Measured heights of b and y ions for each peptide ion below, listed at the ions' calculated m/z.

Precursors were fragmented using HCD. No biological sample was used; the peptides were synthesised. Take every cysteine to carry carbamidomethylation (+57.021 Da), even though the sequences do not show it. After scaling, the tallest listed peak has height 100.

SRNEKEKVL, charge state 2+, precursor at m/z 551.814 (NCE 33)
231.170: I = 8 y2
359.265: I = 5 y3
372.685: I = 4 b6^2
436.733: I = 59 b7^2
486.267: I = 100 b8^2
487.226: I = 9 b4
615.321: I = 19 b5
744.363: I = 27 b6
872.458: I = 25 b7

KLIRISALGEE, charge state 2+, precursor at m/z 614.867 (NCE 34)
148.060: I = 100 y1
242.186: I = 7 b2
277.103: I = 11 y2
334.124: I = 18 y3
355.270: I = 4 b3
356.247: I = 2 b6^2
391.766: I = 18 b7^2
447.209: I = 10 y4
448.308: I = 22 b8^2
476.819: I = 17 b9^2
511.371: I = 13 b4
518.246: I = 3 y5
541.340: I = 40 b10^2
605.278: I = 2 y6
624.456: I = 8 b5
711.488: I = 11 b6
718.362: I = 1 y7
782.525: I = 43 b7
874.463: I = 9 y8
895.609: I = 54 b8
952.630: I = 48 b9
987.547: I = 30 y9
1081.673: I = 28 b10
1100.631: I = 22 y10

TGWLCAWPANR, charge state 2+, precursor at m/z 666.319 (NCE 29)
159.076: I = 4 b2
175.119: I = 6 y1
289.162: I = 3 y2
345.156: I = 65 b3
360.199: I = 4 y3
437.703: I = 3 y7^2
457.252: I = 97 y4
458.240: I = 23 b4
494.245: I = 2 y8^2
587.285: I = 2 y9^2
618.270: I = 4 b5
643.331: I = 43 y5
689.308: I = 7 b6
714.368: I = 48 y6
874.399: I = 100 y7
875.387: I = 36 b7
972.440: I = 1 b8
987.483: I = 50 y8
1173.562: I = 2 y9
1230.584: I = 1 y10

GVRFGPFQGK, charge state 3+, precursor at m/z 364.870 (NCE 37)
147.113: I = 23 y1
157.097: I = 6 b2
204.134: I = 60 y2
288.661: I = 6 y5^2
307.674: I = 4 b6^2
313.198: I = 62 b3
317.171: I = 1 y6^2
332.193: I = 16 y3
460.267: I = 23 b4
468.756: I = 2 y8^2
479.261: I = 30 y4
517.288: I = 100 b5
518.290: I = 28 y9^2
576.314: I = 6 y5
614.341: I = 1 b6
633.336: I = 1 y6
761.409: I = 2 b7

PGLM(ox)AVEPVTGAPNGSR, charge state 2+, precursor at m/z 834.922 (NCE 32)
155.081: I = 13 b2
175.119: I = 5 y1
268.166: I = 14 b3
319.172: I = 2 y3
415.201: I = 19 b4
478.251: I = 1 y10^2
486.238: I = 22 b5
530.268: I = 13 y5
585.307: I = 15 b6
601.305: I = 2 y6
658.327: I = 7 y7
714.349: I = 10 b7
759.374: I = 12 y8
858.443: I = 5 y9
910.470: I = 2 b9
955.496: I = 100 y10
1084.538: I = 53 y11
1139.577: I = 1 b12
1183.607: I = 26 y12
1254.644: I = 22 y13
1401.679: I = 4 y14